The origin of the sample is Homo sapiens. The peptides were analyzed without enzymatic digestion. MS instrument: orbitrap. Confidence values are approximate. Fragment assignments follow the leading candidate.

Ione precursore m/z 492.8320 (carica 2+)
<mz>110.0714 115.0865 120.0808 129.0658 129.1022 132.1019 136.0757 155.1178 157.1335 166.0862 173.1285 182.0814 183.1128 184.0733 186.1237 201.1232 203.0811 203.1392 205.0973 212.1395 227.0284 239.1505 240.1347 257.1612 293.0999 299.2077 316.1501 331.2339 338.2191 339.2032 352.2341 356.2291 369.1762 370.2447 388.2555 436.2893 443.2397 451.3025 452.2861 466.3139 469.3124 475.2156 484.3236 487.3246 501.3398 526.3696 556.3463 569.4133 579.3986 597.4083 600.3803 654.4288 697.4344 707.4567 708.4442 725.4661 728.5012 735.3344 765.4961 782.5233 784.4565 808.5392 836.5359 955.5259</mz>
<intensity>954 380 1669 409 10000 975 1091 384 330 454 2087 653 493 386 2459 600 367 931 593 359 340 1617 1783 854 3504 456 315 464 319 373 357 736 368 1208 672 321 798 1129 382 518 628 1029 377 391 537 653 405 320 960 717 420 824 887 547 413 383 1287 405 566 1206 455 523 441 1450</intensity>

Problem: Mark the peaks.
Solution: 132.1019 -> y1+, 203.1392 -> y2+, 239.1505 -> b2-H2O+, 240.1347 -> b2-NH3+, 257.1612 -> b2+, 299.2077 -> b5++, 331.2339 -> y3+, 356.2291 -> internal QKV, 370.2447 -> y4-H2O+, 388.2555 -> y4+, 466.3139 -> b4-H2O+, 469.3124 -> internal QKVL, 484.3236 -> b4+, 501.3398 -> y5+, 569.4133 -> a5+, 579.3986 -> b5-H2O+, 597.4083 -> b5+, 654.4288 -> b6+, 728.5012 -> y7+, 765.4961 -> b7-NH3+, 782.5233 -> b7+, 836.5359 -> b8-NH3+

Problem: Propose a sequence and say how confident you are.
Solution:
#1 KQKVLGKAL (confidence 95%)

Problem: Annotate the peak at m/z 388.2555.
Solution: For m/z 388.2555, the assignment is y4+: the last 4 residues (GKAL), charge 1+.

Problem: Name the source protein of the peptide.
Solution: BTB/POZ domain-containing protein 1 (BTBD1, Q9H0C5), residues 264 to 272.